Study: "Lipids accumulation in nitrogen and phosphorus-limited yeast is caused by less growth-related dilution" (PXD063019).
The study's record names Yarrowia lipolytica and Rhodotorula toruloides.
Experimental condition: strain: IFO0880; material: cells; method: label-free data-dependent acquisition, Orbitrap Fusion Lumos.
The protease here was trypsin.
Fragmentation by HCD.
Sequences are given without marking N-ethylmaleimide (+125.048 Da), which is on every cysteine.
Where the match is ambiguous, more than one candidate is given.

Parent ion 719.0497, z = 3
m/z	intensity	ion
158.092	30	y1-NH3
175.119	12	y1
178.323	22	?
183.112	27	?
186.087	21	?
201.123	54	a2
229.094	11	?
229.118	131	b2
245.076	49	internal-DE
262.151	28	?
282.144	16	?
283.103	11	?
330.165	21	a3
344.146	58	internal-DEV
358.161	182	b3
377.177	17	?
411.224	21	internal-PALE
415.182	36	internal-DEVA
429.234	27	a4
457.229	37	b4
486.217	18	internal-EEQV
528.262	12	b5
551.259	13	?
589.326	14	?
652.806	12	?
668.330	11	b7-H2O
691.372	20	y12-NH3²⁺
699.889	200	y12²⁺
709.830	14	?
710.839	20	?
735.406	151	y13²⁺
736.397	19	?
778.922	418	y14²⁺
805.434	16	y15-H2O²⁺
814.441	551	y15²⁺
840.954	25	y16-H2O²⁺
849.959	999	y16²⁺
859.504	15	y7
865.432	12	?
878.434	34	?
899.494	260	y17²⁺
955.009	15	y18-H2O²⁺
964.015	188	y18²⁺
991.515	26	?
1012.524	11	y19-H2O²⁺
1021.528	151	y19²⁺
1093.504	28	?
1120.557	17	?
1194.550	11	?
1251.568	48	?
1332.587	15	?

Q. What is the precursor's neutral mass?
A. The m/z less the proton mass (1.00728), all multiplied by 3, is 2154.127 Da.

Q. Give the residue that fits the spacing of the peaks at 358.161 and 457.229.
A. The step is 99.068; valine (V) has residue mass 99.068 and matches it.

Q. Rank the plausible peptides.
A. IDEVAASAPALEEQVTSLRR
Chance of being right: 99%
Lower-ranked matches: none
Looks chimeric with: NAGTCEFLVDSR [z=2] - 186.087 -> b2, 262.151 -> y2, 377.177 -> y3, 589.326 -> y5, 736.397 -> y6, 1093.504 -> y8, 1194.550 -> y9, 1251.568 -> y10